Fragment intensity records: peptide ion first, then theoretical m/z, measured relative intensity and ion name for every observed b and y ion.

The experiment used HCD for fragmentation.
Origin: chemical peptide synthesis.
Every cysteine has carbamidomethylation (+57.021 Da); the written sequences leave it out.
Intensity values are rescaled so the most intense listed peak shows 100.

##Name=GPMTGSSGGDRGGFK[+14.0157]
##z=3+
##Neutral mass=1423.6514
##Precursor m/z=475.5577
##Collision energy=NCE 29
• 155.081 ... 28 (b2)
• 161.128 ... 4 (y1)
• 286.122 ... 3 (b3)
• 289.674 ... 2 (y5^2)
• 387.170 ... 2 (b4)
• 404.209 ... 2 (y8^2)
• 422.240 ... 1 (y4)
• 447.725 ... 5 (y9^2)
• 491.241 ... 11 (y10^2)
• 519.752 ... 60 (y11^2)
• 570.276 ... 100 (y12^2)
• 578.341 ... 4 (y5)
• 635.796 ... 61 (y13^2)
• 807.411 ... 2 (y8)
• 894.443 ... 2 (y9)
• 981.475 ... 1 (y10)
• 1038.496 ... 2 (y11)

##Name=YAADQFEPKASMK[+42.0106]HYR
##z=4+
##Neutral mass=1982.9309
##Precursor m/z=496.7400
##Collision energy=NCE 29
• 175.119 ... 5 (y1)
• 235.108 ... 29 (b2)
• 238.124 ... 5 (y3^2)
• 306.145 ... 2 (b3)
• 323.177 ... 3 (y4^2)
• 338.182 ... 10 (y2)
• 387.206 ... 9 (y9^3)
• 388.697 ... 1 (y5^2)
• 421.172 ... 1 (b4)
• 432.213 ... 3 (y6^2)
• 467.732 ... 7 (y7^2)
• 475.241 ... 16 (y3)
• 479.243 ... 3 (y11^3)
• 521.929 ... 7 (y12^3)
• 531.779 ... 9 (y8^2)
• 560.272 ... 17 (y13^3)
• 580.306 ... 100 (y9^2)
• 583.951 ... 21 (y14^3)
• 607.630 ... 11 (y15^3)
• 644.827 ... 12 (y10^2)
• 645.347 ... 14 (y4)
• 718.361 ... 52 (y11^2)
• 776.387 ... 4 (y5)
• 782.390 ... 14 (y12^2)
• 839.904 ... 37 (y13^2)
• 863.419 ... 10 (y6)
• 875.422 ... 7 (y14^2)
• 934.456 ... 15 (y7)
• 1062.551 ... 2 (y8)
• 1159.604 ... 10 (y9)
• 1288.647 ... 1 (y10)

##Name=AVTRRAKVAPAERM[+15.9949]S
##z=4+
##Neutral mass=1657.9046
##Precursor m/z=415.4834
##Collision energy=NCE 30
• 106.050 ... 3 (y1)
• 171.113 ... 2 (b2)
• 292.685 ... 2 (b5^2)
• 318.538 ... 10 (b9^3)
• 350.889 ... 42 (b10^3)
• 353.663 ... 26 (y6^2)
• 374.568 ... 19 (b11^3)
• 392.251 ... 14 (b7^2)
• 409.186 ... 15 (y3)
• 411.224 ... 3 (y11^3)
• 417.582 ... 2 (b12^3)
• 441.785 ... 19 (b8^2)
• 469.616 ... 12 (b13^3)
• 477.304 ... 100 (b9^2)
• 518.628 ... 6 (b14^3)
• 525.830 ... 2 (b10^2)
• 538.229 ... 41 (y4)
• 561.349 ... 12 (b11^2)
• 609.266 ... 36 (y5)
• 625.870 ... 2 (b12^2)
• 706.319 ... 13 (y6)

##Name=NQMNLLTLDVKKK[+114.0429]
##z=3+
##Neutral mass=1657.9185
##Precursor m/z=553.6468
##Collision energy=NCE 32
• 243.109 ... 56 (b2)
• 261.156 ... 20 (y1)
• 308.711 ... 32 (y4^2)
• 366.224 ... 10 (y5^2)
• 374.149 ... 11 (b3)
• 389.251 ... 36 (y2)
• 422.766 ... 16 (y6^2)
• 473.290 ... 54 (y7^2)
• 488.192 ... 4 (b4)
• 517.346 ... 37 (y3)
• 529.832 ... 63 (y8^2)
• 586.374 ... 40 (y9^2)
• 601.276 ... 8 (b5)
• 616.414 ... 38 (y4)
• 643.396 ... 68 (y10^2)
• 708.916 ... 80 (y11^2)
• 731.441 ... 61 (y5)
• 772.945 ... 5 (y12^2)
• 844.525 ... 49 (y6)
• 945.573 ... 100 (y7)
• 1058.657 ... 31 (y8)
• 1171.741 ... 6 (y9)

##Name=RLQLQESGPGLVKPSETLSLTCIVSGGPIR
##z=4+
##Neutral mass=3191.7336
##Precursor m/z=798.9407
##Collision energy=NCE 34
• 175.119 ... 16 (y1)
• 256.171 ... 1 (b4^2)
• 270.192 ... 1 (b2)
• 320.200 ... 2 (b5^2)
• 343.203 ... 1 (y7^2)
• 384.722 ... 3 (b6^2)
• 385.256 ... 9 (y3)
• 398.251 ... 5 (b3)
• 442.277 ... 18 (y4)
• 456.749 ... 1 (b8^2)
• 479.761 ... 3 (y9^2)
• 499.299 ... 58 (y5)
• 511.335 ... 4 (b4)
• 530.284 ... 2 (y10^2)
• 533.786 ... 7 (b10^2)
• 586.331 ... 99 (y6)
• 590.328 ... 9 (b11^2)
• 607.667 ... 1 (b17^3)
• 639.394 ... 10 (b5)
• 639.862 ... 3 (b12^2)
• 674.372 ... 7 (b19^3)
• 685.399 ... 100 (y7)
• 745.750 ... 10 (b21^3)
• 768.436 ... 12 (b6)
• 795.952 ... 1 (b15^2)
• 798.483 ... 39 (y8)
• 855.468 ... 10 (b7)
• 860.473 ... 10 (b16^2)
• 910.997 ... 17 (b17^2)
• 912.490 ... 24 (b8)
• 958.514 ... 35 (y9)
• 967.539 ... 14 (b18^2)
• 1009.543 ... 2 (b9)
• 1011.055 ... 17 (b19^2)
• 1059.562 ... 24 (y10)
• 1066.564 ... 9 (b10)
• 1067.597 ... 8 (b20^2)
• 1092.606 ... 1 (y21^2)
• 1118.121 ... 4 (b21^2)
• 1172.646 ... 3 (y11)
• 1179.648 ... 11 (b11)
• 1198.136 ... 4 (b22^2)
• 1254.678 ... 2 (b23^2)
• 1259.678 ... 3 (y12)
• 1278.716 ... 37 (b12)
• 1406.811 ... 8 (b13)

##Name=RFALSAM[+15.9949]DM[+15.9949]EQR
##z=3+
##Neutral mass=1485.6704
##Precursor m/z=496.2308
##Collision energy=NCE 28
• 175.119 ... 17 (y1)
• 303.178 ... 27 (y2)
• 304.177 ... 3 (b2)
• 347.645 ... 9 (y5^2)
• 375.214 ... 22 (b3)
• 421.163 ... 25 (y6^2)
• 432.220 ... 29 (y3)
• 456.681 ... 8 (y7^2)
• 488.298 ... 39 (b4)
• 575.330 ... 48 (b5)
• 579.255 ... 21 (y4)
• 646.367 ... 100 (b6)
• 694.282 ... 59 (y5)
• 793.403 ... 12 (b7)
• 841.318 ... 21 (y6)
• 908.429 ... 9 (b8)
• 912.355 ... 3 (y7)

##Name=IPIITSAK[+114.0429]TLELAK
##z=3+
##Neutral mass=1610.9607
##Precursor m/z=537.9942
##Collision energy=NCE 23
• 147.113 ... 9 (y1)
• 211.144 ... 16 (b2)
• 218.150 ... 7 (y2)
• 324.228 ... 9 (b3)
• 331.234 ... 7 (y3)
• 337.708 ... 1 (y6^2)
• 437.312 ... 4 (b4)
• 458.777 ... 20 (y7^2)
• 460.277 ... 11 (y4)
• 469.787 ... 17 (b8^2)
• 494.295 ... 21 (y8^2)
• 520.311 ... 8 (b9^2)
• 537.811 ... 36 (y9^2)
• 573.361 ... 17 (y5)
• 576.853 ... 3 (b10^2)
• 588.335 ... 11 (y10^2)
• 625.392 ... 3 (b6)
• 641.374 ... 3 (b11^2)
• 644.877 ... 20 (y11^2)
• 674.408 ... 45 (y6)
• 696.429 ... 7 (b7)
• 697.916 ... 3 (b12^2)
• 701.419 ... 36 (y12^2)
• 733.435 ... 5 (b13^2)
• 749.946 ... 100 (y13^2)
• 916.546 ... 3 (y7)
• 938.567 ... 3 (b8)
• 1074.615 ... 1 (y9)
• 1175.663 ... 4 (y10)

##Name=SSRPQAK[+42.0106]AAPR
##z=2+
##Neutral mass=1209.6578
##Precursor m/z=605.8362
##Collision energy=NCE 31
• 175.071 ... 4 (b2)
• 175.119 ... 9 (y1)
• 272.172 ... 13 (y2)
• 331.172 ... 54 (b3)
• 343.209 ... 7 (y3)
• 399.217 ... 10 (b7^2)
• 414.246 ... 6 (y4)
• 434.735 ... 10 (b8^2)
• 440.754 ... 44 (y8^2)
• 470.254 ... 2 (b9^2)
• 518.804 ... 3 (y9^2)
• 584.352 ... 6 (y5)
• 655.389 ... 12 (y6)
• 783.447 ... 6 (y7)
• 797.426 ... 3 (b7)
• 868.464 ... 14 (b8)
• 880.500 ... 100 (y8)
• 939.501 ... 43 (b9)
• 1036.553 ... 8 (b10)

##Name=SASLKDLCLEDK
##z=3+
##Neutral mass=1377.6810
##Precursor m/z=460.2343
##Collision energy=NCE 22
• 147.113 ... 1 (y1)
• 159.076 ... 18 (b2)
• 246.108 ... 2 (b3)
• 262.140 ... 3 (y2)
• 391.182 ... 2 (y3)
• 504.266 ... 6 (y4)
• 510.755 ... 8 (y8^2)
• 567.297 ... 7 (y9^2)
• 602.314 ... 3 (b6)
• 610.813 ... 100 (y10^2)
• 646.332 ... 8 (y11^2)
• 664.297 ... 3 (y5)
• 892.408 ... 2 (y7)
• 1020.503 ... 1 (y8)

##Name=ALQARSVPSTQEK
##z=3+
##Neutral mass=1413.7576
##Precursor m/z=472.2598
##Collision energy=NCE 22
• 185.128 ... 17 (b2)
• 270.666 ... 1 (b5^2)
• 313.187 ... 3 (b3)
• 314.182 ... 4 (b6^2)
• 345.177 ... 67 (y6^2)
• 363.716 ... 12 (b7^2)
• 412.243 ... 1 (b8^2)
• 505.262 ... 2 (y4)
• 516.278 ... 2 (y9^2)
• 540.325 ... 1 (b5)
• 551.796 ... 21 (y10^2)
• 592.294 ... 7 (y5)
• 615.826 ... 100 (y11^2)
• 627.357 ... 9 (b6)
• 672.367 ... 5 (y12^2)
• 689.346 ... 66 (y6)
• 726.426 ... 26 (b7)

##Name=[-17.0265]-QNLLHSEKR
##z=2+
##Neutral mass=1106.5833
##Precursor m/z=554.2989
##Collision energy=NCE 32
• 175.119 ... 35 (y1)
• 226.082 ... 3 (b2)
• 303.214 ... 53 (y2)
• 328.677 ... 67 (y5^2)
• 339.166 ... 50 (b3)
• 385.219 ... 29 (y6^2)
• 432.257 ... 11 (y3)
• 441.761 ... 10 (y7^2)
• 452.250 ... 5 (b4)
• 498.783 ... 2 (y8^2)
• 519.289 ... 92 (y4)
• 589.309 ... 24 (b5)
• 656.347 ... 100 (y5)
• 676.341 ... 7 (b6)
• 769.432 ... 17 (y6)
• 805.384 ... 16 (b7)
• 882.516 ... 1 (y7)
• 933.479 ... 7 (b8)